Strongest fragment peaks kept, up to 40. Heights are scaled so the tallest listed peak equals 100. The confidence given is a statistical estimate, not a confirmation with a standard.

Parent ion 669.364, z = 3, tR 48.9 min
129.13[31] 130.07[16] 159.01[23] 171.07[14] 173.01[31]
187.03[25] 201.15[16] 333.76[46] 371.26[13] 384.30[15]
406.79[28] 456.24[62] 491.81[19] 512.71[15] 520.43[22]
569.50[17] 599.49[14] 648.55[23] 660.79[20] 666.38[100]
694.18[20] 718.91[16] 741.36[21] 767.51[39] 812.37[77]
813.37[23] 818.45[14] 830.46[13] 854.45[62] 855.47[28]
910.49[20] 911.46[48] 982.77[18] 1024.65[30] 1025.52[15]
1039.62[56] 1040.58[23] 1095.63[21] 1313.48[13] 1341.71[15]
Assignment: ELRAEAAAVAGLSTPGSLHR
Est. probability: 99%
Modifications: none; Monoisotopic mass: 2005.0705 Da; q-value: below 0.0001; Taxon: Mus musculus; Measured neutral mass: 2005.070 Da; Order taken from the database: E1-A7, G16-R20
Annotated peaks:
569.50 → y5
666.38 → y6
333.76 → y6^2
767.51 → y7
384.30 → y7^2
854.45 → y8
1024.65 → y10
512.71 → y10^2
1095.63 → y11
741.36 → b7
812.37 → b8
406.79 → b8^2
911.46 → b9
456.24 → b9^2
491.81 → b10^2
1039.62 → b11
520.43 → b11^2
371.26 → a3 or b7^2
813.37 → b8+i
855.47 → y8+i
1025.52 → y10+i
1040.58 → b11+i

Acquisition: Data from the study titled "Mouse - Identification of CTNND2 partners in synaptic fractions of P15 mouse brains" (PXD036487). The material is from Mus musculus. The sample: strain: Swiss; material: brain synaptic membrane fraction; time: postnatal day 15. Peptides were generated by digestion with trypsin. Mass spectrometer: Orbitrap Fusion. Fragmentation method: HCD. The fragment scans are low resolution (about ±0.5 m/z).